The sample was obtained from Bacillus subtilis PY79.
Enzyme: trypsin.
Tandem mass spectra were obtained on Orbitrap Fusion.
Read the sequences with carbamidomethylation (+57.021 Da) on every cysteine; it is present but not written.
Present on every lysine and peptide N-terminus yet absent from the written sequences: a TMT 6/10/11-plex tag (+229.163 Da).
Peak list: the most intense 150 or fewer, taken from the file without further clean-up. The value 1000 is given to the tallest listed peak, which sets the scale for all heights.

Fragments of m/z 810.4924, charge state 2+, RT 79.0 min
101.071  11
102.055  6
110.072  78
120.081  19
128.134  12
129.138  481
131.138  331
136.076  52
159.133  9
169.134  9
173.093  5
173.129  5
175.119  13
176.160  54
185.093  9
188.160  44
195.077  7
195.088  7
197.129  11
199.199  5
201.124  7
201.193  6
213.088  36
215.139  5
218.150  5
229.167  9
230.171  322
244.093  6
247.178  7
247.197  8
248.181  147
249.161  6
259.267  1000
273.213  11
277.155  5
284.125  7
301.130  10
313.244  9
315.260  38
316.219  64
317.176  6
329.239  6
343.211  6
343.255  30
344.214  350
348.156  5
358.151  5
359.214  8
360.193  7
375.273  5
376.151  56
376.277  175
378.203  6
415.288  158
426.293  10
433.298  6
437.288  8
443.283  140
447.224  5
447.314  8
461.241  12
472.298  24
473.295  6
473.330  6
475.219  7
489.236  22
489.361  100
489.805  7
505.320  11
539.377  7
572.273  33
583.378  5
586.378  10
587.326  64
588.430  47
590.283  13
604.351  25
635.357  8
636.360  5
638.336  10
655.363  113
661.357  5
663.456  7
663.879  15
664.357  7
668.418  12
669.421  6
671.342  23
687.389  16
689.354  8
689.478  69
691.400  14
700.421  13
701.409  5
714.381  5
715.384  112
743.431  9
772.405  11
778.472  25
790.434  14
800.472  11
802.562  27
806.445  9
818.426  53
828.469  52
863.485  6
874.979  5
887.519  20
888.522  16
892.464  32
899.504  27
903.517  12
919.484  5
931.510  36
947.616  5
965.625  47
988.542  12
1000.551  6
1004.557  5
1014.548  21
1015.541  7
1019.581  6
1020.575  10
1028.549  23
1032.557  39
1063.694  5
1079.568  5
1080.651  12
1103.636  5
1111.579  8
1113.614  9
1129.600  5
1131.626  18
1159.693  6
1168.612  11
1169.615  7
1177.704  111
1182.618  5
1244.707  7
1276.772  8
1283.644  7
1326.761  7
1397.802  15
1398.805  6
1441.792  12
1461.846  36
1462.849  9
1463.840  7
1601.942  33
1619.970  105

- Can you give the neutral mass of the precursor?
  The calculation (m/z − 1.00728) × 2 returns 1618.970 Da.

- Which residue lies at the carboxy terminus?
  Lysine [K].

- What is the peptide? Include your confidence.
  NVPDYLTVLK, firm, 99%

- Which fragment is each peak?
  128.13  reporter
129.14  reporter
131.14  reporter
136.08  Y immonium
230.17  cleaved tag
316.22  a1
344.21  b1
360.19  internal YLT-H2O
376.15  internal PDY
376.28  y1
378.20  internal YLT
415.29  a2
443.28  b2
475.22  internal VPDY
489.24  internal PDYL
489.36  y2
588.43  y3
590.28  internal PDYLT
638.34  b4-NH3
655.36  b4
689.35  internal PDYLTV
689.48  y4
790.43  a5
802.56  y5
818.43  b5
903.52  a6
931.51  b6
947.62  y6-H2O
965.63  y6
1004.56  a7
1014.55  b7-H2O
1032.56  b7
1080.65  y7
1103.64  a8
1113.61  b8-H2O
1131.63  b8
1159.69  y8-H2O
1177.70  y8
1244.71  b9
1276.77  y9

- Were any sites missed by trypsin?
  Zero.